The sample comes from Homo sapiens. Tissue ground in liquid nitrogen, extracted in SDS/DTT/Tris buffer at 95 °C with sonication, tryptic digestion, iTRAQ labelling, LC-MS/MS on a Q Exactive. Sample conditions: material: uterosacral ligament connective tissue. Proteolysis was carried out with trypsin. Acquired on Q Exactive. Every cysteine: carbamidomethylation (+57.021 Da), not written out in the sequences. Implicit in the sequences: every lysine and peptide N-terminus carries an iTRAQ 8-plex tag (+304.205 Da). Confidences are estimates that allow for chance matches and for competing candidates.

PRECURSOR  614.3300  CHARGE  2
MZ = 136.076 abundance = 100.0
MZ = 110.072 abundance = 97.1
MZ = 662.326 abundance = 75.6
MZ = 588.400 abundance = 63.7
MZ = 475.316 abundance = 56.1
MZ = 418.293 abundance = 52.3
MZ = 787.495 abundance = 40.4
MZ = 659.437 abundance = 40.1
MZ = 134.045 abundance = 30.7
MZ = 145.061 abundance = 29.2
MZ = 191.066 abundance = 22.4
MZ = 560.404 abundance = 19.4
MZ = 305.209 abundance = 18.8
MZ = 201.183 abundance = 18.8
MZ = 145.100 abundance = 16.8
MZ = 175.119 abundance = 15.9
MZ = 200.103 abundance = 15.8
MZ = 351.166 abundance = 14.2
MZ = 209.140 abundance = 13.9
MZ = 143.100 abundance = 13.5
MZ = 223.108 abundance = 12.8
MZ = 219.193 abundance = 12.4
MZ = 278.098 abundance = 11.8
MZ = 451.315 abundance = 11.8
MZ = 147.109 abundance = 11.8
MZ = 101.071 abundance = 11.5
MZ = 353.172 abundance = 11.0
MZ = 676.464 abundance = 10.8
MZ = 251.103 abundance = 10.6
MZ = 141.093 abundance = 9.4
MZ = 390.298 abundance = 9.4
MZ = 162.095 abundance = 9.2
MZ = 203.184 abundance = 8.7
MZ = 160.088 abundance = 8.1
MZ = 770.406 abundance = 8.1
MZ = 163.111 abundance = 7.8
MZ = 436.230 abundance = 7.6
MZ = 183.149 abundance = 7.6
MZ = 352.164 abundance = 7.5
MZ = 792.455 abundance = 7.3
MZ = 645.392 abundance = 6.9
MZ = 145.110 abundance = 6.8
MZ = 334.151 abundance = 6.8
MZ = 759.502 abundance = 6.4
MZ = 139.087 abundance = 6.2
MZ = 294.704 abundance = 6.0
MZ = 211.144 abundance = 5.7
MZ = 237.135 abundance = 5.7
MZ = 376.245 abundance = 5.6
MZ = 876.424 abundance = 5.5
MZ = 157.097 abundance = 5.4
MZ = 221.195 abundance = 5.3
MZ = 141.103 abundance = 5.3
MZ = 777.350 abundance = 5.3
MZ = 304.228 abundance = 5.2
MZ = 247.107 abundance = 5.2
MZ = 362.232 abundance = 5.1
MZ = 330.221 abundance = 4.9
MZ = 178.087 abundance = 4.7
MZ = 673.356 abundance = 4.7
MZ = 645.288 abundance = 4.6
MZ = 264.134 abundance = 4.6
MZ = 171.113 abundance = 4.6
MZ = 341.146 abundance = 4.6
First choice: IGLAQYSGD (99%)
Mods: only the fixed ones
Formula: C47[13C]7H86N13[15N]O18
Theoretical neutral mass: 1226.6450 Da
Intensity explained: 51%
Protein: Collagen alpha-1(XIV) chain (COL14A1, Q05707)
Organism: Homo sapiens
Observed mass: 1226.645 Da
Cleavage: one end was not made by the enzyme
Stretches of unproven order: none
Identified fragments: y1 (134.045), y2 (191.066), y3 (278.098), b1 (418.293), b2 (475.316), b3 (588.400), b4 (659.437), b5 (787.495), a1 (390.298), a3 (560.404), a5 (759.502), int. SG (145.061), int. GL (171.113), int. AQ (200.103), int. YS-CO (223.108), int. YS (251.103), imm(Q) (101.071), imm(Y) (136.076), intact tag (305.209)